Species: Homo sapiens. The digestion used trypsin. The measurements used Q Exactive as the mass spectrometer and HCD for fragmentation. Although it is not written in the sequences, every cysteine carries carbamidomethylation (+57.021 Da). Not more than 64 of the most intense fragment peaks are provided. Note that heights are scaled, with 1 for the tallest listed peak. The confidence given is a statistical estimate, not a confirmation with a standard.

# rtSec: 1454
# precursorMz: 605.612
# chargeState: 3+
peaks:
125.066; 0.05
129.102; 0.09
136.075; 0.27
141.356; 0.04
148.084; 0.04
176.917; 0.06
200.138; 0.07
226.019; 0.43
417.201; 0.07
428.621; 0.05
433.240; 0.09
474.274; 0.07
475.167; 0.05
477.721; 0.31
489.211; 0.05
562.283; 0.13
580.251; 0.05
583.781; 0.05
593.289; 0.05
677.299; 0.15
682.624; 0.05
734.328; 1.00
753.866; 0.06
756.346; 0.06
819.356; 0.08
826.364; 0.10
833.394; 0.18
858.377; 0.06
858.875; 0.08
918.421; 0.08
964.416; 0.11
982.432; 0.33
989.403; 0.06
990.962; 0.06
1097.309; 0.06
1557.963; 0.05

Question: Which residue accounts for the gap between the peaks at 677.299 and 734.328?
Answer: Difference 57.029, in line with glycine (G) (residue mass 57.021).

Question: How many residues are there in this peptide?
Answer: Its length is 17 residues.

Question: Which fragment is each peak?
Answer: 734.328 y7 | 982.432 b9 | 136.075 immonium Y | 833.394 y8 | 677.299 y6 | 562.283 y5 | 964.416 b9-H2O | 129.102 a2 | 433.240 y4 | 858.875 y16++ isotope | 819.356 b8 | 417.201 y8++ | 858.377 y16++ | 756.346 y14++ | 489.211 b5

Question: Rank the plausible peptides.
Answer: VGM[+15.9949]GQKDSYVGDEAQSK
ID confidence: near certain, 99%
Other candidates: none close

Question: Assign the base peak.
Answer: Peak at m/z 734.328, assigned y7: the last 7 residues (GDEAQSK), charge 1+.

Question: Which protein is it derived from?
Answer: Actin, cytoplasmic 2 (ACTG1, P63261), residues 45 to 61 (shared; other genes: 5).

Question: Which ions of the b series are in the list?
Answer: b5, b8 and b9.